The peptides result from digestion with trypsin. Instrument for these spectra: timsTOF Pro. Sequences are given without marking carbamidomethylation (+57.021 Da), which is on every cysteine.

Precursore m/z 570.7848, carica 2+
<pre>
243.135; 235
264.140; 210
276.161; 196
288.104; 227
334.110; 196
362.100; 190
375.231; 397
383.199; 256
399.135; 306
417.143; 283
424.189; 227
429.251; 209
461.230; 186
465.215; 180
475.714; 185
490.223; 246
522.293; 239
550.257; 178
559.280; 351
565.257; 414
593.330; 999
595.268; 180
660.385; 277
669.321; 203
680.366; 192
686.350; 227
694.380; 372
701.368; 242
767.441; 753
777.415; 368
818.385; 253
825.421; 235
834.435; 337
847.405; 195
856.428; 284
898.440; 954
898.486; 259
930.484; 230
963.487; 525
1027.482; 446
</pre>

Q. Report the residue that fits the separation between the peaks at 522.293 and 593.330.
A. The difference is 71.037, which corresponds to alanine (A), residue mass 71.037.

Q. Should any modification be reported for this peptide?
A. Yes, namely oxidation on M4.

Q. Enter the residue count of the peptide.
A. 10 residues.

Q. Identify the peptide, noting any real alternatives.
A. LEGM[+15.9949]TAFVEK
Certainty: 99%

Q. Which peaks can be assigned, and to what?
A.
522.293  y4+
593.330  y5+
694.380  y6+
898.440  y8+
1027.482  y9+
243.135  b2+
777.415  y7-CH4SO+
834.435  y8-CH4SO+
963.487  y9-CH4SO+
847.405  b8-H2O+
334.110  internal EGM[+15.9949]